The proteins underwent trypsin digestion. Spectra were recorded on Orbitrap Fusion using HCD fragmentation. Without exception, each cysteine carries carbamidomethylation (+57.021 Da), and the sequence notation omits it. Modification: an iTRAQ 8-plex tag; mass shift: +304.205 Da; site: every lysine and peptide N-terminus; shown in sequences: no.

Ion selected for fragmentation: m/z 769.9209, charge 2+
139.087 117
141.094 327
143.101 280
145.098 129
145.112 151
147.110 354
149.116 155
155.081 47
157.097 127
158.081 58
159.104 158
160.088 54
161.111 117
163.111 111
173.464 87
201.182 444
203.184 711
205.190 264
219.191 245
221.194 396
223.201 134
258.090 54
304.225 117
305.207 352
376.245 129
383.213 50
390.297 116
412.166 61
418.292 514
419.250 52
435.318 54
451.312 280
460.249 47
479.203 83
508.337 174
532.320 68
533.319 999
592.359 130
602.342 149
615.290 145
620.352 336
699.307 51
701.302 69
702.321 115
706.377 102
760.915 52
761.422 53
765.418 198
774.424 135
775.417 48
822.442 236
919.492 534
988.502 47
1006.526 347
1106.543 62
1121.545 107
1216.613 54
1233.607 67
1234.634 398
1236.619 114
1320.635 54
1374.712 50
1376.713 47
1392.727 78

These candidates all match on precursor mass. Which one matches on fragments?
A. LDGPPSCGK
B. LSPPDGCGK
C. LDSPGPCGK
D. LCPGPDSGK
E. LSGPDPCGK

C fits best.

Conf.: confident
Labelled peaks:
mz,ion
533.319,b2
919.492,y6
418.292,b1
1006.526,y7
620.352,b3
451.312,y1
822.442,y5
765.418,y4
508.337,y2
602.342,b3-H2O
774.424,b5
592.359,a3
390.297,a1
1121.545,y8
761.422,precursor-H2O^2 iso1
760.915,precursor-H2O^2
383.213,y4^2
460.249,y6^2